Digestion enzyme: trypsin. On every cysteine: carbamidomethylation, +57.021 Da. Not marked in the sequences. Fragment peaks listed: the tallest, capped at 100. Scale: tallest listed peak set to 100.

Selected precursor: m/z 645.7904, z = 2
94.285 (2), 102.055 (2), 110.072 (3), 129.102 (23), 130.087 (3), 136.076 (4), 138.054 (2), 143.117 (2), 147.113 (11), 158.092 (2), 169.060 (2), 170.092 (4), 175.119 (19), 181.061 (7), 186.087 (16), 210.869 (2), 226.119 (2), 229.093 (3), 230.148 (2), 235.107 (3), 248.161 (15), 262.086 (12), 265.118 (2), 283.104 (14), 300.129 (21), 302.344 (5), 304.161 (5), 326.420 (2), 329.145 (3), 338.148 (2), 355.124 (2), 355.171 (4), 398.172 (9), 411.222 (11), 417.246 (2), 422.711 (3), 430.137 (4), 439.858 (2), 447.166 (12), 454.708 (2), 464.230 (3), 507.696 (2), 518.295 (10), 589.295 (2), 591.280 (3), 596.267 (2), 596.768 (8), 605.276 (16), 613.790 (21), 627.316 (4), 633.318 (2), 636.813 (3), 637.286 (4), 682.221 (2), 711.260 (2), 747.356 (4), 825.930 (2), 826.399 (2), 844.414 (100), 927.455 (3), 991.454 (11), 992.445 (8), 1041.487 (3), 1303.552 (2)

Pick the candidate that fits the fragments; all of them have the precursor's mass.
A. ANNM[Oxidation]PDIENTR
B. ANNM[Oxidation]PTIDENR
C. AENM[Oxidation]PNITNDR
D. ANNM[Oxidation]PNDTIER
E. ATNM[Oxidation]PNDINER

Choice D, ANNM[Oxidation]PNDTIER.

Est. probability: 99%
Fragment matches: 175.119: y1, 304.161: y2, 417.246: y3, 518.295: y4, 633.318: y5, 747.356: y6, 844.414: y7, 422.711: y7^2, 991.454: y8, 186.087: b2, 300.129: b3, 447.166: b4, 826.399: y7-H2O, 927.455: y8-CH4SO, 169.060: b2-NH3, 283.104: b3-NH3, 430.137: b4-NH3, 158.092: a2, 613.790: p-CH4SO^2, 229.093: int NN, 262.086: int NM[Oxidation], 102.055: Imm-E